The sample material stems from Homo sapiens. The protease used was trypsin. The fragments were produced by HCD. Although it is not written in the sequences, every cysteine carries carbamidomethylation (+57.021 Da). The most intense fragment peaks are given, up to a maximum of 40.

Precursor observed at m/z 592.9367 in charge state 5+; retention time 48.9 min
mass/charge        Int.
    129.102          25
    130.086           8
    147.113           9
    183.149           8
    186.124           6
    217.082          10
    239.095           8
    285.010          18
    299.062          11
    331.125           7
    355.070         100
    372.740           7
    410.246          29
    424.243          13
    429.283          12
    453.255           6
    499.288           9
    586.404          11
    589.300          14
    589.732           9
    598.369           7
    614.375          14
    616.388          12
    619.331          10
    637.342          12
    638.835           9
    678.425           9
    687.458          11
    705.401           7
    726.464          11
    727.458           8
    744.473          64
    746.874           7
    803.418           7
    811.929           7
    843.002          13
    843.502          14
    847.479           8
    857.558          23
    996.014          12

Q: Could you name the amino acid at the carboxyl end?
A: K, that is, lysine.

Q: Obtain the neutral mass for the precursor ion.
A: Take the m/z, subtract 1.00728, multiply what remains by 5, and you get 2959.647 Da.

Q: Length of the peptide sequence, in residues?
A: It contains 28 residues.

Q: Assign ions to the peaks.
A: y1 +K (147.11); y5 (586.40); y6 +T (687.46); y7 +G (744.47); y7^2 (372.74); y8 +L (857.56); y8^2 (429.28); y12^2 (614.38); y13^2 +K (678.43); y16^2 +SEL (843.00); y20^3 (705.40); b4 (453.26); b6 +PS (637.34); b8 +PL (847.48); b8^2 (424.24); b11^2 +SEN (589.30); b12^2 +V (638.84); b14^2 +SE (746.87); b15^2 +L (803.42); b19^2 (996.01); y1-H2O (129.10); y1-NH3 (130.09); y7-H2O (726.46); b6-H2O (619.33); int GK (186.12); int SE (217.08); int SEN (331.13); y16^2 M+1 (843.50)

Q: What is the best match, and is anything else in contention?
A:
* [Gln->pyro-Glu]-QGKRPSPLSENVSELKEGAILGTGRLLK	high

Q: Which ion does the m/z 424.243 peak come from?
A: The m/z 424.243 peak is b8^2, meaning the first 8 residues (QGKRPSPL), charge 2+.

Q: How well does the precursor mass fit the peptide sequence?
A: The expected m/z is 592.9364, making the error +0.6 ppm.

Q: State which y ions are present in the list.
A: y1, y5, y6, y7, y8, y12, y13, y16 and y20.